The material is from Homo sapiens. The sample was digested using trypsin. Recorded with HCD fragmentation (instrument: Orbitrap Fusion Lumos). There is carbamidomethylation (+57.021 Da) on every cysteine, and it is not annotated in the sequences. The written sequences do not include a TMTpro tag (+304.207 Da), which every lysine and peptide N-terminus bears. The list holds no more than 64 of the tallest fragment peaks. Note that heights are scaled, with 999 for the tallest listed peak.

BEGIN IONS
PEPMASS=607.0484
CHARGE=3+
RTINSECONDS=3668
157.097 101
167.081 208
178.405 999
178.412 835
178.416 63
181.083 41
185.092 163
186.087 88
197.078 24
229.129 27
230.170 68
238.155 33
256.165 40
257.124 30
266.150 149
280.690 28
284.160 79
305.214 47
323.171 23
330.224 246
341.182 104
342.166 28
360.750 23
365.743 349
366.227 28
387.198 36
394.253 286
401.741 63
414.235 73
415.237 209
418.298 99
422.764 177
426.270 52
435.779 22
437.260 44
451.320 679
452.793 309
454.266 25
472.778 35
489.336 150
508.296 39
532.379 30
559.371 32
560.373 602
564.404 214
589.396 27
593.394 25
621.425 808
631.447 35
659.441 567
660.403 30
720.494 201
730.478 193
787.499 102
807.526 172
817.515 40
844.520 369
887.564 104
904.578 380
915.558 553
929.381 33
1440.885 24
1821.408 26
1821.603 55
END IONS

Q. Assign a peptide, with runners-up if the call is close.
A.
  LAAVAGGAPSVGIK 99%

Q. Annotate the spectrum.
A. 451.320 [y1], 564.404 [y2], 621.425 [y3], 720.494 [y4], 360.750 [y4++], 807.526 [y5], 904.578 [y6], 452.793 [y6++], 418.298 [b1], 489.336 [b2], 560.373 [b3], 659.441 [b4], 730.478 [b5], 787.499 [b6], 844.520 [b7], 915.558 [b8], 532.379 [a3], 631.447 [a4], 887.564 [a8], 157.097 [internal VG], 167.081 [internal PS-H2O], 185.092 [internal PS], 186.087 [internal AGG], 257.124 [internal AGGA], 266.150 [internal PSV-H2O], 284.160 [internal PSV], 341.182 [internal PSVG], 454.266 [internal PSVGI], 305.214 [intact tag]